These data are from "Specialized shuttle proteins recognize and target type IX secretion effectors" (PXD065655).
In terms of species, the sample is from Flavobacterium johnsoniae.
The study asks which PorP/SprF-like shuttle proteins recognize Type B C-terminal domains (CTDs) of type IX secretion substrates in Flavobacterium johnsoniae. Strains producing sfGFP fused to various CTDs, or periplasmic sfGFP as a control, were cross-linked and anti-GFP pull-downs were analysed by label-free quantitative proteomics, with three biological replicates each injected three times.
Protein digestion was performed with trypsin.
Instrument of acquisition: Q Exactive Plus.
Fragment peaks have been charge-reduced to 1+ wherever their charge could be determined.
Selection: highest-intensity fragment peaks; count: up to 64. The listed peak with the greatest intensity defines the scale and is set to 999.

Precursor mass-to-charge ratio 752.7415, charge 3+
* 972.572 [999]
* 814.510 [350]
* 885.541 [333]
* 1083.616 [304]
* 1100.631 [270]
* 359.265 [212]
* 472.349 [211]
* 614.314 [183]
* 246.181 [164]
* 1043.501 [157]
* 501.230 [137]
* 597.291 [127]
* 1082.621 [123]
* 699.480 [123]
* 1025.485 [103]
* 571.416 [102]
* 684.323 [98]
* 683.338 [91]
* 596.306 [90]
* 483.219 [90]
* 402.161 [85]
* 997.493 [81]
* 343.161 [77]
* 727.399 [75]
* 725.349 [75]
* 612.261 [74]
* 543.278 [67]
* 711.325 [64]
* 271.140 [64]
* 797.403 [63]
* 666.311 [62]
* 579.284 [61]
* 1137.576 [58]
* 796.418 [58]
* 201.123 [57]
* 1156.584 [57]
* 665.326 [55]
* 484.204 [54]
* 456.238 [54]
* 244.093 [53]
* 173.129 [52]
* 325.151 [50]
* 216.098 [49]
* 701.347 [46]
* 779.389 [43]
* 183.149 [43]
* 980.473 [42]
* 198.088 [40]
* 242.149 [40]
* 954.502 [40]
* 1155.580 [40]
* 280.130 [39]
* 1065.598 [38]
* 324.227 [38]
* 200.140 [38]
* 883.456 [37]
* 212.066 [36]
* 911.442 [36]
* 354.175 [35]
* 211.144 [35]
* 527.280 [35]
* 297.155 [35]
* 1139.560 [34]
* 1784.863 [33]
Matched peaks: 173.13 (internal-LS-CO); 198.09 (internal-NT-H2O); 201.12 (internal-LS); 216.10 (internal-NT); 242.15 (internal-LQ); 244.09 (internal-DQ); 246.18 (y2); 271.14 (b3); 325.15 (internal-IS(fo)N-H2O); 343.16 (internal-IS(fo)N); 354.18 (b4-H2O); 359.27 (y3); 402.16 (internal-GNTE); 472.35 (y4); 483.22 (b5-H2O); 484.20 (b5-NH3); 501.23 (b5); 571.42 (y5); 596.31 (b6-H2O); 597.29 (b6-NH3); 614.31 (b6); 683.34 (b7-H2O); 684.32 (b7-NH3); 699.48 (y6); 701.35 (b7); 796.42 (b8-H2O); 797.40 (b8-NH3); 814.51 (y7); 885.54 (y8); 911.44 (b9-H2O); 972.57 (y9); 1025.49 (b10-H2O); 1043.50 (b10); 1082.62 (y10-H2O); 1100.63 (y10); 1139.56 (b11-NH3); 1156.58 (b11); 1784.86 (b17)
First choice: VGNTELSIS(fo)NLQSADQVLLVK, probability 85%; or anything else, probability 15%
Modifications: formylation on S9
Mass error: +0.8 ppm
Share of listed intensity explained: 76%
Protein: T9SS sorting signal type C domain-containing protein (SAMN05444388_1341, A0A1M5WDX0)
Location: 426-446
Observed mass: 2255.203 Da
Order not fixed by the main ion series: V1-N3, T4-E5, I8-N10, V20-K21